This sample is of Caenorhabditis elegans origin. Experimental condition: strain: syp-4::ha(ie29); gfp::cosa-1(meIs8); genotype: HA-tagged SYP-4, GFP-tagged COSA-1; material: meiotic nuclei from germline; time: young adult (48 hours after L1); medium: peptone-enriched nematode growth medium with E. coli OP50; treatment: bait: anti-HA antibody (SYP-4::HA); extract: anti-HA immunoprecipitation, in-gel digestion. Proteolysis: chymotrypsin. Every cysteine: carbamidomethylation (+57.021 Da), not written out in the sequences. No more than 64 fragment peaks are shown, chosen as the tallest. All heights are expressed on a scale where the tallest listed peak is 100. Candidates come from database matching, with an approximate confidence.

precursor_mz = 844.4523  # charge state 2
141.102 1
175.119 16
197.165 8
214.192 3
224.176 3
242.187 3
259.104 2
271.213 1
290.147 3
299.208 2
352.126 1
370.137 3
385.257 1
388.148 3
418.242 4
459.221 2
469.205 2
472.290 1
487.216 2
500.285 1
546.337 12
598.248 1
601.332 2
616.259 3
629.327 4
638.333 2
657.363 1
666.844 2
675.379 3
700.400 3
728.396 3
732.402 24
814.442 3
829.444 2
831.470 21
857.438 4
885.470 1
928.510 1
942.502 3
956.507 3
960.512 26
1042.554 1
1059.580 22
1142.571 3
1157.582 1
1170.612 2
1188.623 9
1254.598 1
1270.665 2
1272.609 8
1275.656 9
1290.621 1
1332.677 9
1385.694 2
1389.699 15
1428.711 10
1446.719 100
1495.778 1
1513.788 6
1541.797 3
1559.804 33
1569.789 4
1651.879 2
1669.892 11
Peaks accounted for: 175.12 y1; 290.15 y2; 418.24 y3; 546.34 y4; 675.38 y5; 732.40 y6; 831.47 y7; 960.51 y8; 1059.58 y9; 1188.62 y10; 1275.66 y11; 638.33 y11++; 1332.68 y12; 666.84 y12++; 1389.70 y13; 1446.72 y14; 1559.80 y15; 242.19 b2; 299.21 b3; 500.29 b6; 629.33 b7; 728.40 b8; 857.44 b9; 956.51 b10; 1142.57 b12; 1270.67 b13; 1513.79 b15; 657.36 y5-H2O; 814.44 y7-NH3; 942.50 y8-H2O; 1042.55 y9-NH3; 1170.61 y10-H2O; 1428.71 y14-H2O; 1541.80 y15-H2O; 224.18 b2-H2O; 1495.78 b15-H2O; 214.19 a2; 271.21 a3; 472.29 a6; 601.33 a7; 700.40 a8; 829.44 a9; 928.51 a10; 259.10 internal GGGS
Proposed peptide: KIGGGSEVEVGEKKDR
ID confidence: 99%
Modifications: none; Formula: C70H122N22O26; Error: -0.0 ppm; Precursor neutral mass: 1686.890 Da; Specificity: one end was not made by the enzyme; Order not fixed by the main ion series: none